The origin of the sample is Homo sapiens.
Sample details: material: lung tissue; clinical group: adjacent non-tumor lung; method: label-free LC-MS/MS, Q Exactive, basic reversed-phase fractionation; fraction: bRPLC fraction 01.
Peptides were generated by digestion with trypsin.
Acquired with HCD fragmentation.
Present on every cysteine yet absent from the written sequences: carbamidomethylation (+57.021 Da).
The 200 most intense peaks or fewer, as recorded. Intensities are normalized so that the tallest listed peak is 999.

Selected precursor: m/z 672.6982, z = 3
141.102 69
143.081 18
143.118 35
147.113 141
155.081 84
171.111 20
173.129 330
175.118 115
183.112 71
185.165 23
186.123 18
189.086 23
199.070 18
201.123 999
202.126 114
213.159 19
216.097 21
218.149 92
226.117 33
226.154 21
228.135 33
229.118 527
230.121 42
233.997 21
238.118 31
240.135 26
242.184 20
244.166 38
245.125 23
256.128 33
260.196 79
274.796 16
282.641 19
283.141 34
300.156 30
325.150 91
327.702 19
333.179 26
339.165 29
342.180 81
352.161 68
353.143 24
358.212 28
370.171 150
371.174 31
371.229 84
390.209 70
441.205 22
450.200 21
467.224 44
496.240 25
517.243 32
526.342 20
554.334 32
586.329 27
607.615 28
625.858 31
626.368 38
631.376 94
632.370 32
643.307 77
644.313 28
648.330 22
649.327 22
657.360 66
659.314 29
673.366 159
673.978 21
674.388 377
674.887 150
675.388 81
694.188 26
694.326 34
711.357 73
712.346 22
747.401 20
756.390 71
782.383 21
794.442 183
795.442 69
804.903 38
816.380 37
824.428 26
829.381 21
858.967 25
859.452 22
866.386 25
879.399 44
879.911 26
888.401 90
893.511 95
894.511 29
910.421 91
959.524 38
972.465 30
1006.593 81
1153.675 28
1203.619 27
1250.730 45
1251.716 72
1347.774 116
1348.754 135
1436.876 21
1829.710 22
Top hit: DLAPGTNPPFLVYNKELK
Probability: 99%
Molecular formula: C94H146N22O27
Calculated mass: 2015.0728 Da
Intensity explained: 57%
Bonds covered: 11 of 17
Source protein: Chloride intracellular channel protein 2 (CLIC2, O15247)
Residues: 63-80
Neutral mass: 2015.073 Da
Identified fragments: 201.123 -> a(2), 229.118 -> b(2), 674.388 -> y(11)^2, 794.442 -> y(6), 370.171 -> int(PGTN), 674.887 -> y(11)^2 iso1, 147.113 -> y(1), 1347.774 -> y(11), 202.126 -> a(2) iso1, 893.511 -> y(7), 631.376 -> y(5), 155.081 -> int(PG), 371.229 -> y(3)-18, 342.180 -> int(PPF), 675.388 -> y(11)^2 iso2, 1006.593 -> y(8), 260.196 -> y(2), 795.442 -> y(6) iso1, 1250.730 -> y(10), 467.224 -> int(PGTNP), 230.121 -> b(2) iso1, 256.128 -> int(PGT), 226.117 -> int(APG), 554.334 -> int(PPFLV), 238.118 -> int(PGT-18), 371.174 -> int(PGTN) iso1, 625.858 -> y(10)^2, 300.156 -> b(3), 894.511 -> y(7) iso1, 358.212 -> int(PFL), 1153.675 -> y(9), 858.967 -> y(15)^2, 185.165 -> int(LV-28), 216.097 -> int(TN), 242.184 -> y(2)-18, 213.159 -> int(LV)